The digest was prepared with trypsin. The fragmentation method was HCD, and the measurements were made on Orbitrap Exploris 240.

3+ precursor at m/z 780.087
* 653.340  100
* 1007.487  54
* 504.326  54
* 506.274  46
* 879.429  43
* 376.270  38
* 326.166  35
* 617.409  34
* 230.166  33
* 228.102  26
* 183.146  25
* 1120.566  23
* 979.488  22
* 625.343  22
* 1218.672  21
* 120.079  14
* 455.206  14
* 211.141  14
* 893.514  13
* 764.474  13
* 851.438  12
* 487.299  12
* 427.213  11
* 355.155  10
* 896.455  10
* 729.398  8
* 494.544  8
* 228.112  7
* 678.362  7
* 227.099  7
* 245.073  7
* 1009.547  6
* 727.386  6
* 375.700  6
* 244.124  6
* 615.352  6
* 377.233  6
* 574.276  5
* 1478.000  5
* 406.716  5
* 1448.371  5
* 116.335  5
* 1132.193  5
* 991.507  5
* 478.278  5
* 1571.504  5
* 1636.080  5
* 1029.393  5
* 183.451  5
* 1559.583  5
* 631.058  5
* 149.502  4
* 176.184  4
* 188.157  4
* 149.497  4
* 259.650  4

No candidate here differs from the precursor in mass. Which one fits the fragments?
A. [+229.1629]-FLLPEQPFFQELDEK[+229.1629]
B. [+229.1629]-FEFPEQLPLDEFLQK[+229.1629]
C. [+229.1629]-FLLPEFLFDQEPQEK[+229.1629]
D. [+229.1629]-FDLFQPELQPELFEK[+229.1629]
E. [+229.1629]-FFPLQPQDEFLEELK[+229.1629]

Answer: B
Matched b and y ions stand at 2 for A, 12 for B, 2 for C, 2 for D and 2 for E.

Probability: 99%
Peak identities: immonium F at 120.079 | internal-LP-CO at 183.146 | internal-LP at 211.141 | internal-PE at 227.099 | intact tag at 230.166 | internal-DE at 245.073 | internal-PLD at 326.166 | internal-PEQ at 355.155 | y1 at 376.270 | b1 at 377.233 | internal-PLDE at 455.206 | a2 at 478.278 | y2-NH3 at 487.299 | y2 at 504.326 | b2 at 506.274 | y3 at 617.409 | a3 at 625.343 | b3 at 653.340 | y4 at 764.474 | a5 at 851.438 | b5 at 879.429 | y5 at 893.514 | a6 at 979.488 | y6-NH3 at 991.507 | b6 at 1007.487 | b7 at 1120.566 | y8 at 1218.672